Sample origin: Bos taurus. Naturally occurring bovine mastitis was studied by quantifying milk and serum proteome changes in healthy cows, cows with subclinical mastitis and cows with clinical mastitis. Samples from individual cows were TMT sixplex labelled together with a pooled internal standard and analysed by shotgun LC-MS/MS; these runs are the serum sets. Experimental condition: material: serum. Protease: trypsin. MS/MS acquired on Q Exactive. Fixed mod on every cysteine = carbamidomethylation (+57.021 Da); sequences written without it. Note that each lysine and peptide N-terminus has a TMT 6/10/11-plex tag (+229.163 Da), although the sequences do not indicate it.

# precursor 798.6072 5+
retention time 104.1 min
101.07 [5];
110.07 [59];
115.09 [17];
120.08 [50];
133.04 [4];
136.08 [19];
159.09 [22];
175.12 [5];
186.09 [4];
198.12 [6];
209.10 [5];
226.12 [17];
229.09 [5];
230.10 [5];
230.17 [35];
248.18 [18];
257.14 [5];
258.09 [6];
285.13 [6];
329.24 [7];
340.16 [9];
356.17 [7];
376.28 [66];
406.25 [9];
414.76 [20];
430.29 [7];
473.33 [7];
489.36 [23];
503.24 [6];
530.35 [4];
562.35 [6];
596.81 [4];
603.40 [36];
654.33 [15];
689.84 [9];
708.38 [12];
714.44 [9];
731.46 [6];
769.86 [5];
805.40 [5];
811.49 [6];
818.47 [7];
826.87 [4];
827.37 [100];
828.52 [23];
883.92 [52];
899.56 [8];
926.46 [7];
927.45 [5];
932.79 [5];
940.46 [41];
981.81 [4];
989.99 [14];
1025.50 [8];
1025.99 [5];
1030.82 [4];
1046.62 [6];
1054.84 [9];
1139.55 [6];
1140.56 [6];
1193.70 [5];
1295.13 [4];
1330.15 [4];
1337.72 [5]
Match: VTYDVNRDDACDLLVANNYFAHFFAPQNLK
Confidence in the match: 99%
PTMs: only the fixed ones; Molecular formula: C175[13C]8H272N44[15N]2O52S; Error: +0.3 ppm; Intensity explained: 84%; Cleavages seen: 22 of 29; Protein: Inter-alpha-trypsin inhibitor heavy chain H1 (ITIH1, Q0VCM5); Protein positions: 253-282; Protein's organism: Bos taurus; Measured neutral mass: 3988.000 Da; Stretches of unproven order: Y3-D4, V5-D8, Y19-A21
Ions assigned:
m/z 376.28: y1
m/z 489.36: y2
m/z 603.40: y3
m/z 731.46: y4
m/z 828.52: y5
m/z 414.76: y5^2
m/z 899.56: y6
m/z 1046.62: y7
m/z 1193.70: y8
m/z 329.24: b1
m/z 430.29: b2
m/z 708.38: b4
m/z 596.81: b8^2
m/z 654.33: b9^2
m/z 689.84: b10^2
m/z 769.86: b11^2
m/z 827.37: b12^2
m/z 883.92: b13^2
m/z 940.46: b14^2
m/z 989.99: b15^2
m/z 1025.50: b16^2
m/z 1139.55: b18^2
m/z 1330.15: b21^2
m/z 932.79: b22^3
m/z 981.81: b23^3
m/z 1030.82: b24^3
m/z 714.44: y4-17
m/z 811.49: y5-17
m/z 406.25: y5-17^2
m/z 186.09: internal-AN
m/z 198.12: internal-PQ-28
m/z 209.10: internal-AH
m/z 226.12: internal-PQ
m/z 229.09: internal-NN
m/z 257.14: internal-HF-28
m/z 285.13: internal-HF
m/z 340.16: internal-PQN
m/z 356.17: internal-FAH
m/z 503.24: internal-FAHF
m/z 101.07: immonium Q
m/z 110.07: immonium H
m/z 120.08: immonium F
m/z 133.04: immonium C(cam)
m/z 136.08: immonium Y
m/z 230.17: whole tag